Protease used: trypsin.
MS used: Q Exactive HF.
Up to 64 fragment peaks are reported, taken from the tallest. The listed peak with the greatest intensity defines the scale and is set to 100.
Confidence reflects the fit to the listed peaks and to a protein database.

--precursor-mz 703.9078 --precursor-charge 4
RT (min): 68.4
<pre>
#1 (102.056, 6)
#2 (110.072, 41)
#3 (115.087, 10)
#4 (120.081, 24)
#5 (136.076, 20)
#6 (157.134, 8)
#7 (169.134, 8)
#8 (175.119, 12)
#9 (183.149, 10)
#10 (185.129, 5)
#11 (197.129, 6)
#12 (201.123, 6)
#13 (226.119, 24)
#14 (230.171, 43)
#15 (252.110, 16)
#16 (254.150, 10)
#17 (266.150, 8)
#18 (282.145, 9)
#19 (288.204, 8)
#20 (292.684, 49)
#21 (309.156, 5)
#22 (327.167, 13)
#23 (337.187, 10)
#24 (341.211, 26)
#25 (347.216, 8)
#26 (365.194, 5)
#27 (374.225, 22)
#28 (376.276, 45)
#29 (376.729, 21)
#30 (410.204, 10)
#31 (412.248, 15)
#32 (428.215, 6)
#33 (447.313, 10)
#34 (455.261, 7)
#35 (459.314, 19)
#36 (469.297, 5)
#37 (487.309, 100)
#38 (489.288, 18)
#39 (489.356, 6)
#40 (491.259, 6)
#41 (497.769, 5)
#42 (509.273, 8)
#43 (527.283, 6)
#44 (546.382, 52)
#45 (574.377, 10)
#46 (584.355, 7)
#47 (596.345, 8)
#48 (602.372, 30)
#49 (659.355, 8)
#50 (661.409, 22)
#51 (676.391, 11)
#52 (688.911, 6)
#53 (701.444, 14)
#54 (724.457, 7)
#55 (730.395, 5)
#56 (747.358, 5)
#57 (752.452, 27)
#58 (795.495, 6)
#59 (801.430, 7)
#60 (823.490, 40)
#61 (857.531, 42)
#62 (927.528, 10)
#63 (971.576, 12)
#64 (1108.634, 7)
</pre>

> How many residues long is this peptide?
A total of 23 residues.

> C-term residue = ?
Lysine, symbol K.

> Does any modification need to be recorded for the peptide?
Yes, as follows: a TMT 6/10/11-plex tag on the N-terminus and a TMT 6/10/11-plex tag on K23.

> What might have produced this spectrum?
[+229.1629]-GSLPPAALEPQTTVIHNPVDGIK[+229.1629]
How sure: 99%

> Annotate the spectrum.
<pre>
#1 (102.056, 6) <imm. E>
#2 (110.072, 41) <imm. H>
#3 (115.087, 10) <?>
#4 (120.081, 24) <?>
#5 (136.076, 20) <?>
#6 (157.134, 8) <int(AL-CO)>
#7 (169.134, 8) <int(PV-CO)>
#8 (175.119, 12) <?>
#9 (183.149, 10) <?>
#10 (185.129, 5) <int(AL)>
#11 (197.129, 6) <int(PV)>
#12 (201.123, 6) <int(SL)>
#13 (226.119, 24) <int(PQ)>
#14 (230.171, 43) <cleaved tag>
#15 (252.110, 16) <int(HN)>
#16 (254.150, 10) <?>
#17 (266.150, 8) <int(PPA)>
#18 (282.145, 9) <?>
#19 (288.204, 8) <?>
#20 (292.684, 49) <?>
#21 (309.156, 5) <int(PQT-H2O)>
#22 (327.167, 13) <int(PQT)>
#23 (337.187, 10) <int(PPAA)>
#24 (341.211, 26) <?>
#25 (347.216, 8) <?>
#26 (365.194, 5) <int(IHN)>
#27 (374.225, 22) <b2>
#28 (376.276, 45) <y1>
#29 (376.729, 21) <?>
#30 (410.204, 10) <?>
#31 (412.248, 15) <?>
#32 (428.215, 6) <int(PQTT)>
#33 (447.313, 10) <?>
#34 (455.261, 7) <?>
#35 (459.314, 19) <a3>
#36 (469.297, 5) <b3-H2O>
#37 (487.309, 100) <b3>
#38 (489.288, 18) <?>
#39 (489.356, 6) <y2>
#40 (491.259, 6) <?>
#41 (497.769, 5) <?>
#42 (509.273, 8) <?>
#43 (527.283, 6) <int(PQTTV)>
#44 (546.382, 52) <y3>
#45 (574.377, 10) <?>
#46 (584.355, 7) <?>
#47 (596.345, 8) <?>
#48 (602.372, 30) <?>
#49 (659.355, 8) <?>
#50 (661.409, 22) <y4>
#51 (676.391, 11) <?>
#52 (688.911, 6) <?>
#53 (701.444, 14) <?>
#54 (724.457, 7) <a6>
#55 (730.395, 5) <?>
#56 (747.358, 5) <?>
#57 (752.452, 27) <b6>
#58 (795.495, 6) <a7>
#59 (801.430, 7) <?>
#60 (823.490, 40) <b7>
#61 (857.531, 42) <y6>
#62 (927.528, 10) <?>
#63 (971.576, 12) <y7>
#64 (1108.634, 7) <y8>
</pre>

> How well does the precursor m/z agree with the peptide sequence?
Calculated m/z: 703.9048; error: +4.3 ppm.

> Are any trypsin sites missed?
The peptide contains none.

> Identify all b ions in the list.
b2, b3, b6 and b7.